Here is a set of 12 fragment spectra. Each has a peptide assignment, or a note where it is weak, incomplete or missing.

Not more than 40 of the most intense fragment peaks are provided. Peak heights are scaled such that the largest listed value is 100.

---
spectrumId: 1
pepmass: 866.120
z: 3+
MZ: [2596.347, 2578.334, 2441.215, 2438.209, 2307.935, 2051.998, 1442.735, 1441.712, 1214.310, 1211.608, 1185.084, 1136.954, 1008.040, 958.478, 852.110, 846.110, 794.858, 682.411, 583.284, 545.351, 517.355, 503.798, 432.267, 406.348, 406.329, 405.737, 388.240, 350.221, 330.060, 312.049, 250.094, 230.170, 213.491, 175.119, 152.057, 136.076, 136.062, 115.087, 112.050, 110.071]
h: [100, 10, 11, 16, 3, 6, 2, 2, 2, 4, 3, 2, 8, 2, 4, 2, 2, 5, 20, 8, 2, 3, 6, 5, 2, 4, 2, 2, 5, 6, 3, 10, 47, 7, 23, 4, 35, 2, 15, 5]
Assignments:
ion	m/z
y1	175.12
y5	583.28
y10	1441.71
y15	2052.00
b2	432.27
b3	545.35
b4	682.41
b5 2+	405.74
b17 2+	1211.61
b7-H2O 2+	503.80
a3	517.36
prec	2596.35
imm H	110.07
imm Y	136.08
intact tag	230.17
Sequence: (tmt)-TTIHQLTMQK(tmt)EEDTSGYR
Chance of being right: 0.90
Molecular formula: C105[13C]8H184N28[15N]2O37S
Calculated mass: 2595.3368 Da
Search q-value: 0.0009

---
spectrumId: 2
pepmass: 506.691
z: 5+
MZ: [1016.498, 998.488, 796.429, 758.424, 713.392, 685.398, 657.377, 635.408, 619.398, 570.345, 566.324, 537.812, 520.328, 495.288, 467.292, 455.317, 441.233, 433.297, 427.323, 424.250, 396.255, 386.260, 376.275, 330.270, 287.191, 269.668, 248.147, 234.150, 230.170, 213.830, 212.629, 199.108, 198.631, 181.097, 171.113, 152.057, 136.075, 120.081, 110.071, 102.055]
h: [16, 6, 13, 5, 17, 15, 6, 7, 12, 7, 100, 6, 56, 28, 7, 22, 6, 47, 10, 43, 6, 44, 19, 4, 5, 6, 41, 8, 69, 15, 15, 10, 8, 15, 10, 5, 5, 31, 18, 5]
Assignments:
ion	m/z
y1	376.28
y2	433.30
y3	520.33
y4	619.40
b1	287.19
b2	424.25
b2 2+	212.63
b3	495.29
b3 2+	248.15
b4	566.32
b5	713.39
b8	1016.50
b6-H2O	796.43
b8-H2O	998.49
a2	396.26
a3	467.29
a5	685.40
internal PT-CO	171.11
internal PT-H2O	181.10
internal PT	199.11
internal PK(tmt)-CO	427.32
internal PTIE	441.23
internal PK(tmt)	455.32
internal DPK(tmt)	570.35
internal SDPK(tmt)	657.38
imm E	102.06
imm H	110.07
imm F	120.08
intact tag	230.17
Sequence: (tmt)-GHAAFTSDPK(tmt)PTIEVSGK(tmt)
Chance of being right: 0.99
Molecular formula: C105[13C]12H188N25[15N]3O33
Calculated mass: 2528.4207 Da
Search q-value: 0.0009

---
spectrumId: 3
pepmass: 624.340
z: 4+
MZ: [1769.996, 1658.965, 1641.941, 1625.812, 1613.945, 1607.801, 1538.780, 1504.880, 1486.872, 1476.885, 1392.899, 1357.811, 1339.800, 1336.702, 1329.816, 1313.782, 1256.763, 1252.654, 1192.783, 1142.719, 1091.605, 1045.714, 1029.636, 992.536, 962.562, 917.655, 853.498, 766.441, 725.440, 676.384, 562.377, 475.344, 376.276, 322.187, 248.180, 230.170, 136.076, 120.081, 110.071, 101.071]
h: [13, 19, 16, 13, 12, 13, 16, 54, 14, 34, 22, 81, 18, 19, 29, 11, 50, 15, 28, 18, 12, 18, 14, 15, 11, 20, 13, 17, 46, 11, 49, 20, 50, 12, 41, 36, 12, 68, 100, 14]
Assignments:
ion	m/z
y1	376.28
y4	676.38
b5	766.44
b7-H2O	962.56
b8-H2O	1091.61
b11-H2O	1336.70
imm H	110.07
imm F	120.08
intact tag	230.17
Sequence: (tmt)-NHTLALTETGSVFAFGENK(tmt)
Chance of being right: 0.60

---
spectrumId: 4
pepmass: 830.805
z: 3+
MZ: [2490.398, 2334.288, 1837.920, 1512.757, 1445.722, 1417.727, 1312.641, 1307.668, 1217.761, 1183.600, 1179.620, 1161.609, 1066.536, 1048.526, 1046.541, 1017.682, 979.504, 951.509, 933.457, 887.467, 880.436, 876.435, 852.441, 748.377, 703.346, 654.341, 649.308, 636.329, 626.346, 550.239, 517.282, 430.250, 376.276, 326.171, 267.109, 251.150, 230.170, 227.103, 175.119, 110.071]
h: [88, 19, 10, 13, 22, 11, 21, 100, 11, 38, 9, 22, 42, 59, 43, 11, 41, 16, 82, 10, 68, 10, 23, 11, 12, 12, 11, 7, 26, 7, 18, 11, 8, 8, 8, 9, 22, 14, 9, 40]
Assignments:
ion	m/z
y1	376.28
y5	1017.68
y7	1217.76
b4	703.35
b6	887.47
prec	2490.40
intact tag	230.17
Sequence: (tmt)-TEQDLALGTDAEGQK(tmt)VK(tmt)
Chance of being right: 0.90
Molecular formula: C99[13C]12H187N24[15N]3O36
Calculated mass: 2489.3946 Da
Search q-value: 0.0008

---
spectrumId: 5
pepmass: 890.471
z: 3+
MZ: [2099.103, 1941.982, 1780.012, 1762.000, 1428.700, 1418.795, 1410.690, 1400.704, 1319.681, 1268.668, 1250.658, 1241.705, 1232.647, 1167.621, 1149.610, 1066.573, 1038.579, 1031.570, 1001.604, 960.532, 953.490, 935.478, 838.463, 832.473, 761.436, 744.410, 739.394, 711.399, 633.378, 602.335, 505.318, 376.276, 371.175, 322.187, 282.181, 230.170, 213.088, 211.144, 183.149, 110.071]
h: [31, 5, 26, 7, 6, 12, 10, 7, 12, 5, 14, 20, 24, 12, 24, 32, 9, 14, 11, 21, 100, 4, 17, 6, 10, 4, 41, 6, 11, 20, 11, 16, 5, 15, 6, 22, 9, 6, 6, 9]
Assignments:
ion	m/z
y1	376.28
y2	505.32
y3	633.38
y4	761.44
y5	832.47
y7	960.53
y8	1031.57
y10	1241.71
b4	602.34
b5	739.39
b6	838.46
b7	953.49
b8	1066.57
b9	1167.62
b10	1268.67
b11	1428.70
y4-NH3	744.41
b7-H2O	935.48
b9-H2O	1149.61
b10-H2O	1250.66
b11-H2O	1410.69
a5	711.40
a8	1038.58
a11	1400.70
internal PL-CO	183.15
internal PL	211.14
internal PLA	282.18
internal C(cam)PL	371.18
imm H	110.07
intact tag	230.17
Sequence: (tmt)-VTGDHVDLTTC(cam)PLAAGAQQEK(tmt)
Chance of being right: 0.99
Molecular formula: C108[13C]8H191N29[15N]2O38S
Calculated mass: 2668.3896 Da
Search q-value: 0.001

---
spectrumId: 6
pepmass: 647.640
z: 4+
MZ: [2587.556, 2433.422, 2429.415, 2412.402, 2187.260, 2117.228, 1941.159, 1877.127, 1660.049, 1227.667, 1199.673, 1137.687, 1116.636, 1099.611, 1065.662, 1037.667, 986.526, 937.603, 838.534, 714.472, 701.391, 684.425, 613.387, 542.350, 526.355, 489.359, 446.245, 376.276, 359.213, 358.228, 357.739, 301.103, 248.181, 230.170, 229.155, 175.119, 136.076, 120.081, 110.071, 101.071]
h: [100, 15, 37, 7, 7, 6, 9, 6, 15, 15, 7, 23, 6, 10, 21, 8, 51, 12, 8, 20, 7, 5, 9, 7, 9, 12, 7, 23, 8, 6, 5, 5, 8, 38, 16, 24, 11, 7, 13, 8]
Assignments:
ion	m/z
y1	175.12
y10	1660.05
y15	2117.23
b1	358.23
b3	542.35
b4	613.39
b5	684.43
b14	2187.26
imm Q	101.07
intact tag	230.17
Sequence: (tmt)-QLAAAEDEK(tmt)K(tmt)TLNSLLR
Chance of being right: 0.90
Molecular formula: C105[13C]12H202N27[15N]3O34
Calculated mass: 2586.5313 Da
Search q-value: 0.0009

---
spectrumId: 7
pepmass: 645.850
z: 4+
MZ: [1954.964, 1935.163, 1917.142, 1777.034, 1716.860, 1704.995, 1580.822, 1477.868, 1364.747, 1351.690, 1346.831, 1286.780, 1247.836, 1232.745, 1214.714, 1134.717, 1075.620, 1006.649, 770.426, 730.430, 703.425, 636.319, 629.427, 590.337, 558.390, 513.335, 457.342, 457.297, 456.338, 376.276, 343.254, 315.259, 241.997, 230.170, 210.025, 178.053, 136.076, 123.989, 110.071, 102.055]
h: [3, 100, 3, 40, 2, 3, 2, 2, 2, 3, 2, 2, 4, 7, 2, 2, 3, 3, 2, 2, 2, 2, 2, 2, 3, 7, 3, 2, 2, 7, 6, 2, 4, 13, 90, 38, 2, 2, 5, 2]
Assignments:
ion	m/z
y1	376.28
y2	513.34
b3	636.32
b7	1364.75
b9	1580.82
b13	1954.96
imm E	102.06
imm H	110.07
imm Y	136.08
intact tag	230.17
Sequence: (tmt)-YQDIEK(tmt)ESESASELHK(tmt)
Chance of being right: 0.90
Molecular formula: C104[13C]12H185N24[15N]3O38
Calculated mass: 2579.3687 Da
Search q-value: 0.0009

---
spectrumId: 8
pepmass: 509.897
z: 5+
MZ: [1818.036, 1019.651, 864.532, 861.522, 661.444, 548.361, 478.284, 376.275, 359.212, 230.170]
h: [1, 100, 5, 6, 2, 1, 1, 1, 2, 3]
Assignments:
ion	m/z
y1	376.28
b10	1818.04
intact tag	230.17
Sequence: (tmt)-K(tmt)ADGFPEK(tmt)QESHQK(tmt)
Chance of being right: 0.60

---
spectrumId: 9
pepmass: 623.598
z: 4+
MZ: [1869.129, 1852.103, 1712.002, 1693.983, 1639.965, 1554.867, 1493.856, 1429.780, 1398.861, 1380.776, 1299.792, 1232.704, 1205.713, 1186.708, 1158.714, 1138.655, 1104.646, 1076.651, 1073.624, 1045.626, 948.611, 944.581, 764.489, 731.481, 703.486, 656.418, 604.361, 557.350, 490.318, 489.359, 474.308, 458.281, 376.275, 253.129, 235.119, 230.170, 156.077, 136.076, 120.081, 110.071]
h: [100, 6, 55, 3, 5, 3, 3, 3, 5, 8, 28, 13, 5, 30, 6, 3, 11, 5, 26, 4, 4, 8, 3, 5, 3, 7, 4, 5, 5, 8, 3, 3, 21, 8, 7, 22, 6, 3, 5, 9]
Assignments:
ion	m/z
y1	376.28
y2	490.32
y3	604.36
b4	944.58
b5	1073.62
b6	1186.71
b7	1299.79
b8	1398.86
a5	1045.63
a6	1158.71
intact tag	230.17
Sequence: (tmt)-K(tmt)LEDEILVMDDQNNK(tmt)
Chance of being right: 0.99
Molecular formula: C99[13C]12H186N23[15N]3O35S
Calculated mass: 2490.3608 Da
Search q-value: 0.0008

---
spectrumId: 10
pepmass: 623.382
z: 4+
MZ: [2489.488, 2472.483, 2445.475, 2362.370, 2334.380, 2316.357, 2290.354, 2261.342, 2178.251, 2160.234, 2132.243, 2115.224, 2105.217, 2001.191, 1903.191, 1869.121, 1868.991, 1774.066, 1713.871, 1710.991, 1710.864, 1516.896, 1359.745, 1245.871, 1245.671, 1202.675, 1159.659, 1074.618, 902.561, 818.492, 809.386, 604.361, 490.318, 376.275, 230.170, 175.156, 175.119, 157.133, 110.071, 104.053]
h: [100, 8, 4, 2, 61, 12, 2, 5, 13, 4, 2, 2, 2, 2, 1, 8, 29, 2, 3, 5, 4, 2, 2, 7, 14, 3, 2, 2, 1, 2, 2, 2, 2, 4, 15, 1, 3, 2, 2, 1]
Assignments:
ion	m/z
y1	376.28
y2	490.32
y3	604.36
y5	818.49
y10	1903.19
b5	1074.62
b6	1202.68
b9	1774.07
b11	2001.19
b12	2115.22
intact tag	230.17
Sequence: (tmt)-TQEK(tmt)EQIK(tmt)TLNNK(tmt)
Chance of being right: 0.90
Molecular formula: C98[13C]16H196N24[15N]4O32
Calculated mass: 2489.4989 Da
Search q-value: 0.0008

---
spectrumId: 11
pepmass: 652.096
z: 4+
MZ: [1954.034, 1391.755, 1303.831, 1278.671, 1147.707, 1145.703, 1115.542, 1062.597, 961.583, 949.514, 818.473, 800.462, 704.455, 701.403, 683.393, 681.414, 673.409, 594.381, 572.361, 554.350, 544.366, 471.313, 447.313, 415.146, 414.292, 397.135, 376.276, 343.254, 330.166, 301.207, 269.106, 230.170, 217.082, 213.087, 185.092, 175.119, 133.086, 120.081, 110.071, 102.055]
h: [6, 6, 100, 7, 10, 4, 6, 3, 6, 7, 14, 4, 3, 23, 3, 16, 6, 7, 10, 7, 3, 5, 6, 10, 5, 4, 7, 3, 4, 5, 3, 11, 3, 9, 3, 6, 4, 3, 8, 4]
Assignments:
ion	m/z
y1	376.28
y2	447.31
y3	594.38
y4	681.41
y5	818.47
y6	949.51
y7	1062.60
y9	1278.67
y10	1391.76
b1	301.21
b2	414.29
b3	471.31
b4	572.36
b5	701.40
b9	1115.54
y5-H2O	800.46
b4-H2O	554.35
b5-H2O	683.39
a4	544.37
a5	673.41
internal PD-CO	185.09
internal PD	213.09
internal SE	217.08
internal MH	269.11
internal LSE	330.17
internal PDSD	415.15
imm E	102.06
imm H	110.07
imm F	120.08
intact tag	230.17
Sequence: (tmt)-AIGTEPDSDVLSEIMHSFAK(tmt)
Chance of being right: 0.99
Molecular formula: C109[13C]8H187N25[15N]2O37S
Calculated mass: 2604.3511 Da
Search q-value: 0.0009

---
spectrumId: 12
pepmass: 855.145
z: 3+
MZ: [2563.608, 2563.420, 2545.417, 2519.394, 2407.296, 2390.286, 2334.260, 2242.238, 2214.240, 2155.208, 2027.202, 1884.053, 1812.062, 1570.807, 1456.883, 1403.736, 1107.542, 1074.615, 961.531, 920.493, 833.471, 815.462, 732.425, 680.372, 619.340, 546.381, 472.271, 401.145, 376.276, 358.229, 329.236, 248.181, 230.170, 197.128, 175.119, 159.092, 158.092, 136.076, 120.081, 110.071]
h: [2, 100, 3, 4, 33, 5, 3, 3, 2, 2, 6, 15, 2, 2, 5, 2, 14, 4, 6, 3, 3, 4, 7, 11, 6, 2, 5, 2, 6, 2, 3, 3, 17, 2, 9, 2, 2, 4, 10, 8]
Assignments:
ion	m/z
y1	175.12
y6	680.37
y11	1107.54
b2	358.23
b3	472.27
b4	619.34
b5	732.43
b6	833.47
b7	961.53
b8	1074.62
b11	1456.88
b16	1884.05
b19	2155.21
b20	2242.24
y1-NH3	158.09
b6-H2O	815.46
a20	2214.24
prec	2563.42
imm F	120.08
intact tag	230.17
Sequence: (tmt)-GANFLTQILLRPGASDLTGSFR
Chance of being right: 0.99
Molecular formula: C112[13C]4H188N31[15N]O33
Calculated mass: 2562.4121 Da
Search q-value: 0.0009

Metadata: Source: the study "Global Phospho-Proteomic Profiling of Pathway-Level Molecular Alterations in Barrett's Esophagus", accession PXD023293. Material from Homo sapiens was analysed. Biopsies lysed in 8 M urea, homogenized, reduced/alkylated, trypsin digested, TMT-11plex labelled and pooled; offline reverse-phase fractionation (discovery cohort); TiO2 phosphopeptide enrichment; Easy nLC 1200 nanoflow LC on Q Exactive HF-X, HCD; MaxQuant search. Cleavage enzyme: trypsin. Source instrument: Q Exactive HF-X. Peaks come from MaxQuant's processed lists, in which most multiply charged fragments are given as 1+.